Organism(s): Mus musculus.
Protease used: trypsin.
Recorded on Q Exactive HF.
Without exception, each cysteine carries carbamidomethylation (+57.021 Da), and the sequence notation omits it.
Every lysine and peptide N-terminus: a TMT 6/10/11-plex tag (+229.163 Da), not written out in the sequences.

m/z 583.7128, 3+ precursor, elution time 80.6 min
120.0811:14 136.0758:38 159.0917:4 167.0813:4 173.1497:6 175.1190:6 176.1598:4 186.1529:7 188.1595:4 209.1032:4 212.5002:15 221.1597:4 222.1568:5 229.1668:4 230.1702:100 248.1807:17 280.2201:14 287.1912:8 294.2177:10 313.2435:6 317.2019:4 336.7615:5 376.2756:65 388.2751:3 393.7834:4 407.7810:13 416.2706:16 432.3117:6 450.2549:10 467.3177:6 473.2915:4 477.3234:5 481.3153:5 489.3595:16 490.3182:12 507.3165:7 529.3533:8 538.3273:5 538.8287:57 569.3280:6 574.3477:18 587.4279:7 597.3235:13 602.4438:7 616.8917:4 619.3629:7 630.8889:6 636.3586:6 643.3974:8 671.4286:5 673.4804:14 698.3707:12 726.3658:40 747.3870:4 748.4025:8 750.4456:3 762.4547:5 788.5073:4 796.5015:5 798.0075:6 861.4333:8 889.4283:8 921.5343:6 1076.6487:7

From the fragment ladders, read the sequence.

The neutral mass calculated from the precursor m/z 583.7128 and charge 3+ is 1748.117 Da.

The y-ion series, read from the C-terminus, with a start of 19.018 (water plus a proton):
y1 376.2756: +357.2578 = K(+229.16)
y2 489.3595: +113.0839 = L/I
y3 602.4438: +113.0843 = L/I
y4 673.4804: +71.0366 = A
y5 788.5073: +115.0269 = D
MH+ minus the last y ion: 960.62 = an unresolved gap

b fragments, read from the N-terminus, starting with one proton (1.007):
b1 587.4279: +586.4206 = K(+229.16) with the terminal +229.16
b? 1076.6487: +489.2208 = an unresolved gap

Between the cleavages of b 587.4279 and y 788.5073, by the precursor mass: 374.20 = an unresolved gap

Result: K(374.20 Da)DALLK, incomplete where a mass is shown. Leu and Ile weigh the same, so both are written L.

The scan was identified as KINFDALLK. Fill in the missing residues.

INF accounts for the 374.20 gap (calc. 374.195).
The peptide's calculated mass is 1748.117 Da.

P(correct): 0.99
Peak annotations: 230.1702 whole tag, 376.2756 y1, 538.8287 b5^2, 574.3477 b6^2, 489.3595 y2, 120.0811 F immonium, 673.4804 y4, 407.7810 b3^2, 294.2177 b1^2, 1076.6487 b5, 602.4438 y3, 587.4279 b1, 630.8889 b7^2, 481.3153 b4^2, 788.5073 y5